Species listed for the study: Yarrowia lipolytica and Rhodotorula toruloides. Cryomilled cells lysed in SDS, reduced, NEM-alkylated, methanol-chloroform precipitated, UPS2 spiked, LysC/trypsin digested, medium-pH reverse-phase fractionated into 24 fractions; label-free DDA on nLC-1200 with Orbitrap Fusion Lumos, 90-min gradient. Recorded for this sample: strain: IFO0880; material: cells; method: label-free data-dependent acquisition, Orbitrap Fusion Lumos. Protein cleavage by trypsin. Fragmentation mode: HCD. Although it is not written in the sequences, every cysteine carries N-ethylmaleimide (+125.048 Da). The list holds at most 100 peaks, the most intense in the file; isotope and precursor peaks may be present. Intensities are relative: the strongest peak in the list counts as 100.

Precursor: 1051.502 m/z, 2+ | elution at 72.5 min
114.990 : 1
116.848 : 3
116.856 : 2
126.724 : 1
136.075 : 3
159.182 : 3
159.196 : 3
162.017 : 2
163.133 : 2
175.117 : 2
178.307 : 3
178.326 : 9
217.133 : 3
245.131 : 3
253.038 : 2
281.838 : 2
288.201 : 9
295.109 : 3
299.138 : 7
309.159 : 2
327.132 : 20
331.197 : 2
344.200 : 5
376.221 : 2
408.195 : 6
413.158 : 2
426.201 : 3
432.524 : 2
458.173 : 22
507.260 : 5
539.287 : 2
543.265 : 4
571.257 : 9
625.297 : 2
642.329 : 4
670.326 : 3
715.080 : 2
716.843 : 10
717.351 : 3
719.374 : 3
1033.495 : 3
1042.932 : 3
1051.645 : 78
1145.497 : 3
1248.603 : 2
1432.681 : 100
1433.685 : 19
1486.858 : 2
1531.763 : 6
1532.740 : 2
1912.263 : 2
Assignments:
* 175.117 = y1
* 288.201 = y2
* 719.374 = y6
* 1033.495 = y8
* 1248.603 = y10
* 1432.681 = y12
* 716.843 = y12²⁺
* 1531.763 = y13
* 327.132 = b2
* 458.173 = b3
* 571.257 = b4
* 670.326 = b5
* 299.138 = a2
* 543.265 = a4
* 642.329 = a5
* 245.131 = internal ML
* 295.109 = internal YM
* 344.200 = internal MLV
* 408.195 = internal YML
* 507.260 = internal YMLV
* 136.075 = immonium Y
* 717.351 = y12²⁺+i
* 1433.685 = y12+i
Possible peptides: {"YYMLVPSSQWQQTSDLR": "confident, 99%"}
Elemental formula: C94H140N24O29S
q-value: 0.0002
Precursor neutral mass: 2100.989 Da